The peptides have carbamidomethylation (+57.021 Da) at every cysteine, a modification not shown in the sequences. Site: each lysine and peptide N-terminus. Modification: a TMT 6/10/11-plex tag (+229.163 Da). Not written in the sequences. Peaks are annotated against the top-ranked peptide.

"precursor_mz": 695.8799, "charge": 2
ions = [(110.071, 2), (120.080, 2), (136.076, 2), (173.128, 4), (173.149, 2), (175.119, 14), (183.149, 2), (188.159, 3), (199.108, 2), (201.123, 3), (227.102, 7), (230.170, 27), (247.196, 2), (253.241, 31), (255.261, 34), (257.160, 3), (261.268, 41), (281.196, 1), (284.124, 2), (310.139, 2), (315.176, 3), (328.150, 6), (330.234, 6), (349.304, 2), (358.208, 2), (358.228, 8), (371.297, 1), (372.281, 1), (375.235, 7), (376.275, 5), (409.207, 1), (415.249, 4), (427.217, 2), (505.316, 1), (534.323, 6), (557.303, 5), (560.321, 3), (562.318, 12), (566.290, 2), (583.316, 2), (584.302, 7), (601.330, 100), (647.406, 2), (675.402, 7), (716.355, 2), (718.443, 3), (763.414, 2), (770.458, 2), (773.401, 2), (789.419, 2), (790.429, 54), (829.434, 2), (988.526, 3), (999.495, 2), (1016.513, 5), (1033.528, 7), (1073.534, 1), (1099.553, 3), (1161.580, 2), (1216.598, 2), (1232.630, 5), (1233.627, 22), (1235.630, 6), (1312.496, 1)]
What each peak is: y1+ 175.119, y3+ 375.235, y5+ 601.330, y6+ 716.355, y7+ 829.434, y9+ 1033.528, b1+ 358.228, b2+ 415.249, b3+ 562.318, b4+ 675.402, b5+ 790.429, y2-NH3+ 257.160, y3-NH3+ 358.208, y5-H2O+ 583.316, y5-NH3+ 584.302, b5-NH3+ 773.401, b7-NH3+ 999.495, b8-H2O+ 1099.553, a1+ 330.234, a3+ 534.323, a4+ 647.406, TV-CO internal 173.128, PE-CO internal 199.108, TV internal 201.123, PE internal 227.102, PET-H2O internal 310.139, PET internal 328.150, PETV internal 427.217, imm. F 120.080, intact tag 230.170
Candidate peptides: {"QGFLDPETVR": "99%"}
Modifications: only the fixed ones
Theoretical neutral mass: 1389.7455 Da
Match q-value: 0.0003
Taxon: Mytilus galloprovincialis
Measured neutral mass: 1389.745 Da
Stretches of unproven order: P6-E7, T8-V9

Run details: The biological source of the sample is Mytilus galloprovincialis. The sample: run type: fraction series; material: gills; mixed conditions: control, solvent control (acetone) and TDCPP 10 µg/L at 7 and 28 days; extract: high pH reversed-phase peptide fraction; fraction: fraction 4. For digestion, trypsin was used. The measurements were made on LTQ Orbitrap Elite.